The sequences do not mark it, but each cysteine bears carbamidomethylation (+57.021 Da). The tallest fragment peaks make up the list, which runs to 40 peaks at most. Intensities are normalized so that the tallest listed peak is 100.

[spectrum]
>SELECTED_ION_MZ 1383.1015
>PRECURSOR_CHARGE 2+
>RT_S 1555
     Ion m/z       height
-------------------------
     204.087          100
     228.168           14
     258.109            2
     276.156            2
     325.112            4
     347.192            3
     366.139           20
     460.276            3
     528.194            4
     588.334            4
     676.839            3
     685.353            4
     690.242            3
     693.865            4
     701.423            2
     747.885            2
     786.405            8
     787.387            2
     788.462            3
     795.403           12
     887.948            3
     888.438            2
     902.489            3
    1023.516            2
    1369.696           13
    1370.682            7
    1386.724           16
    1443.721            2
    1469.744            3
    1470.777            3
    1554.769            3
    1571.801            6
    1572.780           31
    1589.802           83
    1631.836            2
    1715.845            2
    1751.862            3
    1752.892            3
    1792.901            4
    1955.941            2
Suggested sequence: QELN(HexNAc2Hex6)NSLQLAEK
Confidence in the match: 90%
Modified residues: an N-glycan of composition HexNAc2Hex6 on N4; Calculated mass: 2764.1907 Da; Bond coverage: 7 of 11; Source protein: Clusterin (CLU, Q29482); Organism: Equus caballus
Peak assignments: 276.16 [y2]; 347.19 [y3]; 460.28 [y4]; 588.33 [y5]; 701.42 [y6]; 902.49 [y8]; 258.11 [b2]; 1023.52 [b9-NH3]; 204.09 [HexNAc]; 366.14 [HexHexNAc]; 528.19 [Hex2HexNAc]; 693.87 [Y0²⁺]; 795.40 [Y1²⁺]; 1386.72 [Y0]; 1589.80 [Y1]

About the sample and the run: The origin of the sample is Equus caballus. The sample: material: spermatozoa (semen pellet). Proteolysis was carried out with trypsin. The instrument was Q Exactive HF, and the fragmentation method was HCD.